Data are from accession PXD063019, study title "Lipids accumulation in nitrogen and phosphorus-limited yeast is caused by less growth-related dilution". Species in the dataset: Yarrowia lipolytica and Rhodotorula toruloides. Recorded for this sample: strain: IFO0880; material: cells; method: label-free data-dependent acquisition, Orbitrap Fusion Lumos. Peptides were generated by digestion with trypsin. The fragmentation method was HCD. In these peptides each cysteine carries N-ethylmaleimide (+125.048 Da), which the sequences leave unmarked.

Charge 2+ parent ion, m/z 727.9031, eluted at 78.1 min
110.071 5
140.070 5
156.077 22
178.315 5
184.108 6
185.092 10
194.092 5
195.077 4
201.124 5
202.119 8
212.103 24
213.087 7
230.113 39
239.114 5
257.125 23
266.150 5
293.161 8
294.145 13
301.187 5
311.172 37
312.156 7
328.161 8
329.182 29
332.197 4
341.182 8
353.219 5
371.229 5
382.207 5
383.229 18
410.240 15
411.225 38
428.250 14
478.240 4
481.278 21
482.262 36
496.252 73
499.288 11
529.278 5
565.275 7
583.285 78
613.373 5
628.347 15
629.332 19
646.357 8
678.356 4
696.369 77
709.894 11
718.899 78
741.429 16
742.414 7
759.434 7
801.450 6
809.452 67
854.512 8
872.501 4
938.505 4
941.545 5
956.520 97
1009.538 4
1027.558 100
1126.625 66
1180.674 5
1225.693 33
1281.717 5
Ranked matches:
1. QTVVAFIISPAATH | very high, 99%
PTMs: none | Chemical formula: C67H107N17O19 | Share of listed intensity explained: 91% | Cleavage: one end was not made by the enzyme
Explained peaks: 156.077 -> y1, 257.125 -> y2, 328.161 -> y3, 496.252 -> y5, 583.285 -> y6, 696.369 -> y7, 809.452 -> y8, 956.520 -> y9, 1027.558 -> y10, 1126.625 -> y11, 1225.693 -> y12, 230.113 -> b2, 329.182 -> b3, 428.250 -> b4, 499.288 -> b5, 646.357 -> b6, 759.434 -> b7, 239.114 -> y2-H2O, 478.240 -> y5-H2O, 565.275 -> y6-H2O, 678.356 -> y7-H2O, 938.505 -> y9-H2O, 1009.538 -> y10-H2O, 212.103 -> b2-H2O, 213.087 -> b2-NH3, 311.172 -> b3-H2O, 312.156 -> b3-NH3, 410.240 -> b4-H2O, 411.225 -> b4-NH3, 481.278 -> b5-H2O, 482.262 -> b5-NH3, 628.347 -> b6-H2O, 629.332 -> b6-NH3, 741.429 -> b7-H2O, 742.414 -> b7-NH3, 854.512 -> b8-H2O, 941.545 -> b9-H2O, 1180.674 -> b12-H2O, 1281.717 -> b13-H2O, 202.119 -> a2, 301.187 -> a3, 718.899 -> precursor-H2O++, 185.092 -> internal SP, 201.124 -> internal TV, 332.197 -> internal AFI, 341.182 -> internal PAAT, 371.229 -> internal TVVA, 110.071 -> imm H